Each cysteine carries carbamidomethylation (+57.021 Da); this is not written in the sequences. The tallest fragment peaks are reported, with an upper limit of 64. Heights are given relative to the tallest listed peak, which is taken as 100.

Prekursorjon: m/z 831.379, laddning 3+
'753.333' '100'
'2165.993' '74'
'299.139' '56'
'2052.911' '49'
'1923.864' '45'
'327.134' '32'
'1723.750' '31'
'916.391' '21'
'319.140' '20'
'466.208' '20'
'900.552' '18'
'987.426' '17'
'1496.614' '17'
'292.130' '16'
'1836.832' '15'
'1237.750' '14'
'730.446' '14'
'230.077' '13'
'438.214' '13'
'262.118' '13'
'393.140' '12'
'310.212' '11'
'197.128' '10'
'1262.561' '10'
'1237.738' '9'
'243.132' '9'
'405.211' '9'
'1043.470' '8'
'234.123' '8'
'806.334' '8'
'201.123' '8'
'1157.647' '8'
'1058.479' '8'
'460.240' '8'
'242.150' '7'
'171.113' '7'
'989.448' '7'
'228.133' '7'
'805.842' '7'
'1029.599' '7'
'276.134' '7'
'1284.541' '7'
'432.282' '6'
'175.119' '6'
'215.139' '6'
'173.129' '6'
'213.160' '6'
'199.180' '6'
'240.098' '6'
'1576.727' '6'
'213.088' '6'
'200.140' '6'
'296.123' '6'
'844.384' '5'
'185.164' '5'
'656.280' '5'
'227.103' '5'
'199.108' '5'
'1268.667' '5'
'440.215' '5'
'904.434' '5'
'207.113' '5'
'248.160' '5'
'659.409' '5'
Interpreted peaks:
y6 753.333
y19 2165.993
a2 299.139
y18 2052.911
y17 1923.864
b2 327.134
y15 1723.750
y7 916.391
y8 987.426
y13 1496.614
b16 1836.832
y11 1262.561
internal-LE 243.132
internal-SI 201.123
y9 1058.479
internal-LN 228.133
y14 2+ 805.842
internal-GFA 276.134
y1 175.119
internal-LE-CO 215.139
internal-SI-CO 173.129
b14 1576.727
internal-LN-CO 200.140
b3 440.215
Peptide: YYLESILNPDGFAAYPCASYR and a sodium ion in place of a proton (+21.982 Da), position not fixed by the fragments, 90%
Species: Mus musculus | Precursor neutral mass: 2491.115 Da

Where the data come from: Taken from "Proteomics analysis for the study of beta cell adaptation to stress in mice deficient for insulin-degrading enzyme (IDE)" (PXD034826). The sample was obtained from Mus musculus. Sample conditions: strain: NOD; material: pancreatic islets. For digestion, trypsin was used. Instrument | timsTOF. Peaks come from MaxQuant's processed lists, in which most multiply charged fragments are given as 1+.